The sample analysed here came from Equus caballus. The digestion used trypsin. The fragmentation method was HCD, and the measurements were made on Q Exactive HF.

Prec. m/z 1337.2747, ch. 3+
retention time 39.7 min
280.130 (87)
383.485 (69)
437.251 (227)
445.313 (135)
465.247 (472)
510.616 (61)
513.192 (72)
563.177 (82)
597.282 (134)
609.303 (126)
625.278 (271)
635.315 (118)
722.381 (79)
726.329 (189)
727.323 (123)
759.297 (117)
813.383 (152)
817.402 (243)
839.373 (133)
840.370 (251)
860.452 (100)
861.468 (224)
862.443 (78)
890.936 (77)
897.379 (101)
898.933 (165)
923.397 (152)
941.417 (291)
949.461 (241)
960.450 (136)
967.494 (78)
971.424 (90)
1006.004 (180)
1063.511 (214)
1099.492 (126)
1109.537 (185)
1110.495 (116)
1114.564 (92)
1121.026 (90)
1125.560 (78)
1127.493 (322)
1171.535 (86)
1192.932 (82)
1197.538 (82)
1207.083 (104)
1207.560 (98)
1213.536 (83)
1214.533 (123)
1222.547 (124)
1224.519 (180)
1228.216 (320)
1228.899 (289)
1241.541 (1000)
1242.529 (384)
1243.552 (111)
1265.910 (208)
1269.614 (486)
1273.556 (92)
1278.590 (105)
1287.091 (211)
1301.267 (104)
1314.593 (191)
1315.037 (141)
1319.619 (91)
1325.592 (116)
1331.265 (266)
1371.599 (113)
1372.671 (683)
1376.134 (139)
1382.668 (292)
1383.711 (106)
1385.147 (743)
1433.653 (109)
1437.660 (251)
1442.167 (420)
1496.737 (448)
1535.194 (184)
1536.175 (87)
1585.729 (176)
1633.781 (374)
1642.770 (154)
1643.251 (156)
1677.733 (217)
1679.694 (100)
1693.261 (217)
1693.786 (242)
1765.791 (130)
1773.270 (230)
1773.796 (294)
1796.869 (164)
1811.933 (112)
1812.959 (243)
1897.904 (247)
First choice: DVLHC(cam)TNTWNPVC(cam)ATDDITYHNIC(cam)TFC(cam)QQK(cam)LK (65%); else DVLHC(cam)TNTWNPVC(cam)ATDDITYHNIC(cam)TFC(cam)QQKLK(cam) (5%)
Matched peaks for the first candidate: a4 437.251, y3 445.313, b4 465.247, internal HC(cam)TN 513.192, a5 597.282, b5 625.278, y9++ 635.315, b6 726.329, y12++ 817.402, b7 840.370, y6 861.468, y13++ 898.933, b8-H2O 923.397, b8 941.417, y14++ 949.461, y15++ 1006.004, y16++ 1063.511, y17++ 1121.026, b9 1127.493, y18++ 1171.535, y19++ 1207.083, b10-NH3 1224.519, y29+++ 1228.216, b10 1241.541, y30+++ 1265.910, y9 1269.614, y20-NH3++ 1278.590, y20++ 1287.091, p-H2O+++ 1331.265, y22-H2O++ 1376.134, y22++ 1385.147, y23-NH3++ 1433.653, b12 1437.660, y23++ 1442.167, y11 1496.737, y24++ 1535.194, y25++ 1585.729, y12 1633.781, y26++ 1642.770, y27++ 1693.261, y28++ 1773.270, y13 1796.869, y14 1897.904